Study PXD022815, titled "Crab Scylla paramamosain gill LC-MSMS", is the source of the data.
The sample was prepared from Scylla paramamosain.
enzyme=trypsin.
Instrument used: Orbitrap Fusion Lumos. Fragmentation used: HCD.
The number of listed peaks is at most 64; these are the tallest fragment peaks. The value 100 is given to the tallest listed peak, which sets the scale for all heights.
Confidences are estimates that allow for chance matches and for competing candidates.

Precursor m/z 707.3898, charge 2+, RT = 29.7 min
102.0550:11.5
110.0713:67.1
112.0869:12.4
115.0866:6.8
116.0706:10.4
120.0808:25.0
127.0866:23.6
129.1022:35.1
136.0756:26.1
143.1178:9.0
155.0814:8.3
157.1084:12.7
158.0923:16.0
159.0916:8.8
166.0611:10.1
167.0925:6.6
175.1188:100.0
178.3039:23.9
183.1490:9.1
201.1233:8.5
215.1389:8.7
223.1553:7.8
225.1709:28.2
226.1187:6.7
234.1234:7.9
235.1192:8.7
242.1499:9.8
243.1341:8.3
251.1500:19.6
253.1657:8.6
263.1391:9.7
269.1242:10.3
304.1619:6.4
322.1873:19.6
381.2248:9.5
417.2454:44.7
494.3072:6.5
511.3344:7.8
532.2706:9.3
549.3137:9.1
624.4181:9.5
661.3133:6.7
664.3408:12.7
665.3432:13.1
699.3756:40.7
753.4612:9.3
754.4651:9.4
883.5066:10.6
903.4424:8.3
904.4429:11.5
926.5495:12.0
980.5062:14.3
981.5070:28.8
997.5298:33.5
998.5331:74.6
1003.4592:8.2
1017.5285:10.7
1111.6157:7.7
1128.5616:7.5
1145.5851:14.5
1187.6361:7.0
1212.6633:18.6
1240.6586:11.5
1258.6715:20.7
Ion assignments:
175.12 → y1+ +R
304.16 → y2+ +E
417.25 → y3+ +L
532.27 → y4+ +D
661.31 → y5+ +E
903.44 → y7+ +LE
511.33 → b4+
624.42 → b5+ +L
753.46 → b6+ +E
997.53 → b8+ +ED
157.11 → y1-H2O+
158.09 → y1-NH3+
253.17 → b2-NH3+
381.22 → b3-NH3+
494.31 → b4-NH3+
980.51 → b8-NH3+
102.06 → imm(E)
112.09 → imm(R-NH3)
Match: RIQLLEEDLER
Assignment confidence: secure
Monoisotopic mass: 1412.7623 Da; Explained intensity: 30%; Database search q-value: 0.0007; Observed mass: 1412.765 Da; Stretches of unproven order: R1-L4